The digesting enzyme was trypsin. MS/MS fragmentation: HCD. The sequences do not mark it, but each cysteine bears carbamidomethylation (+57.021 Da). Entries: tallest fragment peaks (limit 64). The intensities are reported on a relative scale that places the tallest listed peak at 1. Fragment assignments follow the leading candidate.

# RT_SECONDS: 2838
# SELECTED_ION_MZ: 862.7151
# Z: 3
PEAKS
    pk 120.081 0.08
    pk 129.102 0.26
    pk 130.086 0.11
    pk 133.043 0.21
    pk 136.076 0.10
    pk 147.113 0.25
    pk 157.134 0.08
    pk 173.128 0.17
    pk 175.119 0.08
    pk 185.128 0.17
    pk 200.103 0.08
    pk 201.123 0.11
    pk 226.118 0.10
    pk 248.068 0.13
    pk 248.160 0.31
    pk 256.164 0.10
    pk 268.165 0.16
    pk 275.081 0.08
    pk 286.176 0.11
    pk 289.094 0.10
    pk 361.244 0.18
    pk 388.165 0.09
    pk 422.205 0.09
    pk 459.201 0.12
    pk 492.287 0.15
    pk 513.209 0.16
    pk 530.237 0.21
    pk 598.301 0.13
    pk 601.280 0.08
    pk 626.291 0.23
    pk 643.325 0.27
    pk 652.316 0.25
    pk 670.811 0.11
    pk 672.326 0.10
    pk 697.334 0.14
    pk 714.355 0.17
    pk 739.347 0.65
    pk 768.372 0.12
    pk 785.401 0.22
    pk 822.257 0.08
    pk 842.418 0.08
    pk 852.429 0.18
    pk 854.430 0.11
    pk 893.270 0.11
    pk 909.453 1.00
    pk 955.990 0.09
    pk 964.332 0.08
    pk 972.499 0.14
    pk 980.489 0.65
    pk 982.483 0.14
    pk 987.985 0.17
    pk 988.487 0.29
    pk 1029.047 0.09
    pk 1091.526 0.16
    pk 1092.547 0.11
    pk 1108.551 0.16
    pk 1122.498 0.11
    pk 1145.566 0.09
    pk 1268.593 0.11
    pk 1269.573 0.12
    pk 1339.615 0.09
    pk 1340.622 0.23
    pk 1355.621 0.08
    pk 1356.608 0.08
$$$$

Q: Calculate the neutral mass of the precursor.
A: 2585.123 Da, the result of (m/z minus 1.00728) times 3.

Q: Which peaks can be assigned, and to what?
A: 129.102 [y1-H2O] | 130.086 [y1-NH3] | 133.043 [imm(C(cam))] | 147.113 [y1] | 157.134 [a2] | 173.128 [LS-CO internal] | 185.128 [b2] | 200.103 [QA internal] | 201.123 [LS internal] | 248.068 [CS internal] | 248.160 [y2] | 256.164 [b3] | 275.081 [CN internal] | 289.094 [CQ internal] | 361.244 [y3] | 388.165 [CNI internal] | 459.201 [ACNI internal] | 492.287 [y4] | 513.209 [b5-NH3] | 530.237 [b5] | 626.291 [b6-NH3] | 643.325 [b6] | 652.316 [y5] | 697.334 [b7-NH3] | 714.355 [b7] | 739.347 [y6] | 768.372 [b8-NH3] | 785.401 [b8] | 842.418 [b9] | 852.429 [y7] | 909.453 [y8] | 980.489 [y9] | 1091.526 [y10-NH3] | 1108.551 [y10] | 1268.593 [y11] | 1355.621 [y12]

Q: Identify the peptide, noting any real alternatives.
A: LAACNIAAGGGDCSCQAGLSCMLTK, probability 99%

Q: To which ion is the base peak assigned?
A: The signal at m/z 909.453 corresponds to y8, namely the last 8 residues (GLSCMLTK), charge 1+.

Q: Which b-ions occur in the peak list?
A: b2, b3, b5, b6, b7, b8 and b9.

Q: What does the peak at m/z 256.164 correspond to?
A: Ion: b3. m/z: 256.164. Corresponds to the first 3 residues (LAA), charge 1+.